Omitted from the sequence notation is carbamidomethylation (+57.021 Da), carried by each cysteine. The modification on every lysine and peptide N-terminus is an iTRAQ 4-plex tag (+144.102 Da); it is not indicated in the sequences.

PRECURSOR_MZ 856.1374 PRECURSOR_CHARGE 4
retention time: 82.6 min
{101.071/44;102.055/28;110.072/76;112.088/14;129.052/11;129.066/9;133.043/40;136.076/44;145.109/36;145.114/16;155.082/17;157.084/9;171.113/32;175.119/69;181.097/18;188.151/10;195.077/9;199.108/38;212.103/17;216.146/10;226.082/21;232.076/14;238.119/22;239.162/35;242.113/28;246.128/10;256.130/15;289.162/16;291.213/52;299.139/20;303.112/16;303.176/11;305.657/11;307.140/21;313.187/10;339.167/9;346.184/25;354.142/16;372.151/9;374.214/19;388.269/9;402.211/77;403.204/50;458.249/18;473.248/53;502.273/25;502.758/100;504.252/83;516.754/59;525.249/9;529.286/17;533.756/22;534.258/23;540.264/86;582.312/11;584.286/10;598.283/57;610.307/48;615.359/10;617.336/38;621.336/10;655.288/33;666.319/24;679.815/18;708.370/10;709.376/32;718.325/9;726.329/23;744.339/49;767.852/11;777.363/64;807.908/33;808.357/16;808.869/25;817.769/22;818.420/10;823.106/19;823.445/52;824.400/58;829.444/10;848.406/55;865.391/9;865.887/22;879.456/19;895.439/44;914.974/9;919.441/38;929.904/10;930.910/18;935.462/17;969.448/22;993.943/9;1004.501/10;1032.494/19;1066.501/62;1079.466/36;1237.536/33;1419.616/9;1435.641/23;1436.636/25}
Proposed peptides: {"AADAHVDAHYYEQNEQPTGTCAACITGGNR": 0.90}
PTMs: only the fixed ones
Molecular formula: C138[13C]3H213N44[15N]O51S2
Calculated mass: 3420.4970 Da
Mass error: +6.9 ppm
Bonds covered: 25 of 29
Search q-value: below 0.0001
Protein match: Adenosine kinase (Adk, P55264)
Protein positions: 119-148
Taxon: Mus musculus
Residues whose order the peaks leave open: A2-D3, Q13-N14, P17-T18, G19-T20
Labelled peaks:
175.119 → y1 +R
289.162 → y2 +N
346.184 → y3 +G
403.204 → y4 +G
504.252 → y5 +T
617.336 → y6 +I
777.363 → y7 +C
848.406 → y8 +A
919.441 → y9 +A
1079.466 → y10 +C
1237.536 → y12 +GT
1435.641 → y14 +PT
718.325 → y14 2+
216.146 → b1 +A
402.211 → b3 +AD
473.248 → b4 +A
610.307 → b5 +H
305.657 → b5 2+
709.376 → b6 +V
824.400 → b7 +D
895.439 → b8 +A
1032.494 → b9 +H
516.754 → b9 2+
598.283 → b10 2+ +Y
679.815 → b11 2+ +Y
744.339 → b12 2+ +E
865.391 → b14 2+ +QN
929.904 → b15 2+ +E
993.943 → b16 2+ +Q
188.151 → a1
374.214 → a3
582.312 → a5
1004.501 → a9
171.113 → int. PT-CO
181.097 → int. PT-H2O
199.108 → int. PT
232.076 → int. CA
238.119 → int. PTG-H2O
256.130 → int. PTG
303.112 → int. CAA
354.142 → int. EQN-H2O
372.151 → int. EQN
101.071 → Imm-Q
102.055 → Imm-E
110.072 → Imm-H
112.088 → Imm-R-NH3
133.043 → Imm-C(cam)
136.076 → Imm-Y
145.109 → whole tag
1436.636 → y14 M+1

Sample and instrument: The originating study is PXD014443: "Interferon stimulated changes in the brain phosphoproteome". Source organism: Mus musculus. Recorded for this sample: material: primary astrocytes; extract: singly phosphorylated peptides; fraction: 2. Digestion protease: trypsin. Analysis was carried out on Q Exactive.